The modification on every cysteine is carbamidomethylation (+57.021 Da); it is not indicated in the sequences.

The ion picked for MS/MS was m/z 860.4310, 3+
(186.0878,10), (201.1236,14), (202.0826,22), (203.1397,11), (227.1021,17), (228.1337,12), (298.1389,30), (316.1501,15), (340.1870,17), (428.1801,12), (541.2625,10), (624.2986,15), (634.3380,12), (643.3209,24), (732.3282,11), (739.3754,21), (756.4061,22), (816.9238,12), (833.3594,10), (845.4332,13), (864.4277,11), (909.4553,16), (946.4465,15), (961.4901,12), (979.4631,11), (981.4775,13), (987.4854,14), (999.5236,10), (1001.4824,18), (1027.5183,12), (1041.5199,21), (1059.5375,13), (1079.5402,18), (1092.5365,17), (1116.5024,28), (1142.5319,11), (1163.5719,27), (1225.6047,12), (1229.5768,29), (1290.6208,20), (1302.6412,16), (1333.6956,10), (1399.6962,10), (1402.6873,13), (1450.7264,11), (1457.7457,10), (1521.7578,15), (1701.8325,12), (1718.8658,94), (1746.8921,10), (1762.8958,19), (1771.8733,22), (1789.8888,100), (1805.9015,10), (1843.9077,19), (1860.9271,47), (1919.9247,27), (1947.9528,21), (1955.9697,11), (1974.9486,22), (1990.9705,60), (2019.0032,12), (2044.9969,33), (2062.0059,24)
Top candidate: SNPELTSK[Carbamyl]VM[Oxidation]RPSATFNAAIDSLA, 0.40 or something else, 0.60
Labelled peaks: 1990.9705 b18, 2044.9969 b19-NH3, 298.1389 IDS-H2O internal, 1919.9247 b17, 1163.5719 y12-NH3, 2062.0059 b19, 643.3209 b11-NH3^2, 202.0826 b2, 1079.5402 b20-NH3^2, 340.1870 PEL internal, 1302.6412 b11, 624.2986 b6-H2O, 316.1501 IDS internal, 987.4854 b18-NH3^2, 428.1801 b4, 203.1397 y2, 541.2625 b5, 999.5236 b9, 1805.9015 b16, 1399.6962 b12

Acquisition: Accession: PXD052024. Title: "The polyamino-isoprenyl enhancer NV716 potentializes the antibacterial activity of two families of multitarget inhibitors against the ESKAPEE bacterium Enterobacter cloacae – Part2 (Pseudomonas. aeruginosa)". Biological source: Pseudomonas aeruginosa BWHPSA046. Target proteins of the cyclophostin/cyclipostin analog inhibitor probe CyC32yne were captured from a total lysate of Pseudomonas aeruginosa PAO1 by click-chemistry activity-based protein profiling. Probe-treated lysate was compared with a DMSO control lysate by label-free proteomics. Experimental condition: strain: PAO1; material: total cell lysate; extract: streptavidin enrichment of desthiobiotin-clicked proteins. Cleaved with trypsin. Mass spectrometer: Q Exactive Plus. Note that fragments of known charge are reported as if singly charged.